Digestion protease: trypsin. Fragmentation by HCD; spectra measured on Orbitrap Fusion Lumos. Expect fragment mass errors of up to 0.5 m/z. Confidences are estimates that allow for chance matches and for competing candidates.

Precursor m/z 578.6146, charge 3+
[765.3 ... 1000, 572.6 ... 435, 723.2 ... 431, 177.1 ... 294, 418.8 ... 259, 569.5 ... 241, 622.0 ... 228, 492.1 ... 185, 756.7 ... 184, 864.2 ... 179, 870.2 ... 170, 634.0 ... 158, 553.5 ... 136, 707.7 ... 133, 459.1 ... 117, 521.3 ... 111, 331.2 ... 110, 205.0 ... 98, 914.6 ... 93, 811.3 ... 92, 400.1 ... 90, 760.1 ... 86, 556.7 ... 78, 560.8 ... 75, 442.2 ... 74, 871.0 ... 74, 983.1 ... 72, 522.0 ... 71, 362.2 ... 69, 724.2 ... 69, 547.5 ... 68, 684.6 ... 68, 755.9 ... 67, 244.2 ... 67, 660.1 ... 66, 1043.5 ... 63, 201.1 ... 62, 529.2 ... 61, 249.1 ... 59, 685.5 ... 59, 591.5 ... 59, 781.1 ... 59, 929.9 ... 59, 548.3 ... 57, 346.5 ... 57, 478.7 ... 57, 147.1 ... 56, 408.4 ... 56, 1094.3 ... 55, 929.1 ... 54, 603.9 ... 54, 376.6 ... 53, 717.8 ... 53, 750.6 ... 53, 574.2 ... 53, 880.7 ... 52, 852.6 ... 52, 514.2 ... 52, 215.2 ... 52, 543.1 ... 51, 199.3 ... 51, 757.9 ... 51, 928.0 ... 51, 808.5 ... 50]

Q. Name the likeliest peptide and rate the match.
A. GFDFHFLFTYQSPK
Certainty: 0.99

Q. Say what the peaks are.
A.
765.3,y12^2+
572.6,p-18^3+
723.2,y6
177.1,a2
622.0,y5
492.1,y8^2+
756.7,y12-17^2+ or y12-18^2+
864.2,b7
870.2,y7
634.0,y10^2+
707.7,y11^2+
459.1,y4
331.2,y3
205.0,b2
871.0,y7 13C
724.2,y6 13C
244.2,y2
147.1,y1
1094.3,b9-18